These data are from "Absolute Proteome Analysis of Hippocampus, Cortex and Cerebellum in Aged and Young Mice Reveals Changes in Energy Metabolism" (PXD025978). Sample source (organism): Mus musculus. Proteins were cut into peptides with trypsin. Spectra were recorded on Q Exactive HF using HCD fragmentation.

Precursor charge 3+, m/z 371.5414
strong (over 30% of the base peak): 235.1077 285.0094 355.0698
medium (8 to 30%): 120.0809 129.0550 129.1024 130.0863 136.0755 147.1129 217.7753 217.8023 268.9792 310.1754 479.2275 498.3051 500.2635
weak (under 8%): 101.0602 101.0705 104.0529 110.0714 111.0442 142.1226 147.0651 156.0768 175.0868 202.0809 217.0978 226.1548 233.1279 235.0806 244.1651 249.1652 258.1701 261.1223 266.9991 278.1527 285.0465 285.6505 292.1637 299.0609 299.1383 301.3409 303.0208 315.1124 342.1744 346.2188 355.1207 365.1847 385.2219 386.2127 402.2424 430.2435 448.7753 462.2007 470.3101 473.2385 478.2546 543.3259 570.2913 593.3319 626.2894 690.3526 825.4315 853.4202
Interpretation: LARTTPYYK (99%)
Mods: none
Calculated monoisotopic mass: 1111.6026 Da
Precursor error: -0.2 ppm
Share of listed intensity explained: 19%
Backbone bonds with an ion: 5 of 8
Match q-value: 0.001
Taxon: Mus musculus
Order not fixed by the main ion series: A2-T5
Matched peaks:
| m/z | ion |
|---|---|
| 147.1129 | y1 |
| 310.1754 | y2 |
| 473.2385 | y3 |
| 570.2913 | y4 |
| 285.6505 | y4(2+) |
| 500.2635 | y8(2+) |
| 543.3259 | b5 |
| 129.1024 | y1-18 |
| 130.0863 | y1-17 |
| 292.1637 | y2-18 |
| 136.0755 | immonium Y |